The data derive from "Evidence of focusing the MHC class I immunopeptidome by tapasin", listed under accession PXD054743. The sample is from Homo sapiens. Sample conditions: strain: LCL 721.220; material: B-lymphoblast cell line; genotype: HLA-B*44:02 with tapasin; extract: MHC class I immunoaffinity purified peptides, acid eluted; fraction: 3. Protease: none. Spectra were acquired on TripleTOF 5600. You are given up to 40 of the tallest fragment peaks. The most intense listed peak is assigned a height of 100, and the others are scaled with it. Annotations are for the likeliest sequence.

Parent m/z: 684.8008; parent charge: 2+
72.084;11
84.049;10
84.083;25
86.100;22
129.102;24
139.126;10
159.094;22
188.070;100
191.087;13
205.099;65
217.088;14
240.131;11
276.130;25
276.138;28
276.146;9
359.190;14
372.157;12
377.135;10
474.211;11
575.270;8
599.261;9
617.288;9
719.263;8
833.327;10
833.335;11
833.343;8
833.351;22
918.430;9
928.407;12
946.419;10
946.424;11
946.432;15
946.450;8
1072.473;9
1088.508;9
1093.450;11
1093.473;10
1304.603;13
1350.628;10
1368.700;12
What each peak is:
205.099 y1
276.138 y2
474.211 b4
575.270 b5
833.351 b7
946.432 b8
1093.473 b9
359.190 internal KET
159.094 immonium W
Proposed peptides:
1) SEKETEELM[Oxidation]AW: 99%
Mods: oxidation on M9; Matched intensity: 29%; Bond coverage: 6 of 10; From protein: Heat shock protein 75 kDa, mitochondrial (TRAP1, Q12931); Protein positions: 575-585; Species: Homo sapiens; Observed mass: 1367.587 Da; Stretches of unproven order: S1-E4